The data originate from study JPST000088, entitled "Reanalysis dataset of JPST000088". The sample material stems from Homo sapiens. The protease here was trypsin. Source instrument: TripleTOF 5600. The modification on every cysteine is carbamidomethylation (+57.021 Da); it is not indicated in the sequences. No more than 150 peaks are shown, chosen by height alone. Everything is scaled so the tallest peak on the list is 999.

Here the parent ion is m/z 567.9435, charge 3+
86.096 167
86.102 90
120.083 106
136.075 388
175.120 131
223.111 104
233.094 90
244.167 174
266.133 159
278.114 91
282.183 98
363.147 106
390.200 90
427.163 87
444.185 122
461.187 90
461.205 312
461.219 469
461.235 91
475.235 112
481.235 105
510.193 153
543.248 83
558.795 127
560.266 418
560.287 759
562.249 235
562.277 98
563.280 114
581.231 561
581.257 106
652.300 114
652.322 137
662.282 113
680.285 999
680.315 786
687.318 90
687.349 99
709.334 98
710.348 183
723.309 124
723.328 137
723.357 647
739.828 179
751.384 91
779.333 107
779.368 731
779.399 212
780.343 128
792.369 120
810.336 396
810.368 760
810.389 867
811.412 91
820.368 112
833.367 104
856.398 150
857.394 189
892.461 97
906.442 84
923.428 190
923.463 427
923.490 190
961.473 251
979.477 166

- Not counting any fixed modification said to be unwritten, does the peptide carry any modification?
  No.

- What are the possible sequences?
  HQDEAVVLSYVNGDR
Confidence in the match: 99%

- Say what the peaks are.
  y1	175.12
y4	461.21
y5	560.29
y6	723.33
y7	810.37
y8	923.46
b4	510.19
b5	581.23
b7	779.37
b8	892.46
b9	979.48
y4-NH3	444.19
y5-NH3	543.25
y7-H2O	792.37
y8-NH3	906.44
y12-H2O++	652.32
y13-NH3++	710.35
b3-H2O	363.15
b6-H2O	662.28
b9-H2O	961.47
b9-H2O++	481.24
prec-NH3+++	562.28
imm(L/I)	86.10
imm(Y)	136.08